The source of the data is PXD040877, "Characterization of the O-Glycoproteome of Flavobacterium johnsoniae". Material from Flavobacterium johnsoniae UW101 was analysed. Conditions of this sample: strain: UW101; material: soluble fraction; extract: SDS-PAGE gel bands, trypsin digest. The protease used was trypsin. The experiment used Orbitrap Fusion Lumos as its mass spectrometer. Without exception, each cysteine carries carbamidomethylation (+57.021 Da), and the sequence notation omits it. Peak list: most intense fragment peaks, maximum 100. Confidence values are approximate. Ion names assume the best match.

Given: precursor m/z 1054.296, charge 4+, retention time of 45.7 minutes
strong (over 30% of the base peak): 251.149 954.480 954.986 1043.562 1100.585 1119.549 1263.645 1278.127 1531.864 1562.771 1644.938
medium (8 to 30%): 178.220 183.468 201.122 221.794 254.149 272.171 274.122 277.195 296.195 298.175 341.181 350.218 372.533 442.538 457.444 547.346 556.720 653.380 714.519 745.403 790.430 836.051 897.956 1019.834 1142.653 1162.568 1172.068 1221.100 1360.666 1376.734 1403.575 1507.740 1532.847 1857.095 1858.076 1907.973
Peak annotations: [(745.403, "y7"), (1043.562, "y10 +NLA"), (1100.585, "y11 +G"), (1263.645, "y12 +Y"), (1376.734, "y13 +L"), (1907.973, "b17"), (954.480, "b17^2"), (1221.100, "b22^2"), (1278.127, "b24^2 +GG"), (1119.549, "b20-NH3^2"), (1162.568, "b21-H2O^2"), (201.122, "a2"), (954.986, "b17^2 iso1")]
Top candidate: IDNAEIKDTTIIHTIDNPYSSVGGLAVLYGNLAEEGAVIK
Reliability: 60%
Other candidates: none of these (prob. 40%)
Neutral mass: 4213.155 Da